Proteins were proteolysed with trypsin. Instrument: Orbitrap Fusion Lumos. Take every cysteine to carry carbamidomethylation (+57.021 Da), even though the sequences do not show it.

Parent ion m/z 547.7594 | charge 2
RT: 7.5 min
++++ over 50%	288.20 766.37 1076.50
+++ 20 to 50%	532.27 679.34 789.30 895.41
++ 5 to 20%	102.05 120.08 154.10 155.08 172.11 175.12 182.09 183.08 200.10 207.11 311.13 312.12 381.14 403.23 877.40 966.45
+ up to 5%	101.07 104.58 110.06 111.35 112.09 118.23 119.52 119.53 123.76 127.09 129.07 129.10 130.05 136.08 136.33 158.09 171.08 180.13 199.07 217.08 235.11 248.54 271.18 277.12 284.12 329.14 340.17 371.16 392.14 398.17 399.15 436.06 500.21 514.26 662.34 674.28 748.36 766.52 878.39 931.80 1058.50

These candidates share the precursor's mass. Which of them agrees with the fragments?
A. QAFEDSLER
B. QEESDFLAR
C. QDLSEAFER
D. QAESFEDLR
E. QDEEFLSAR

D, namely QAESFEDLR. Matched b and y ions: 5 for A, 2 for B, 2 for C, 11 for D and 2 for E.

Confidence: 99%
Ions assigned: 288.20 = y2, 766.37 = y6, 895.41 = y7, 532.27 = y4, 679.34 = y5, 789.30 = b7-H2O, 182.09 = b2-H2O, 120.08 = F immonium, 403.23 = y3, 183.08 = b2-NH3, 102.05 = E immonium, 172.11 = a2, 966.45 = y8, 175.12 = y1, 877.40 = y7-H2O, 312.12 = b3-NH3, 311.13 = b3-H2O, 207.11 = internal-SF-CO, 200.10 = b2, 399.15 = b4-NH3, 101.07 = a1, 514.26 = y4-H2O, 398.17 = b4-H2O, 199.07 = internal-ES-H2O, 878.39 = y7-NH3, 674.28 = b6-H2O, 329.14 = b3, 158.09 = y1-NH3, 271.18 = y2-NH3, 235.11 = internal-SF, 217.08 = internal-ES, 392.14 = internal-FED, 748.36 = y6-H2O, 340.17 = y5++, 277.12 = internal-FE, 112.09 = R-NH3 immonium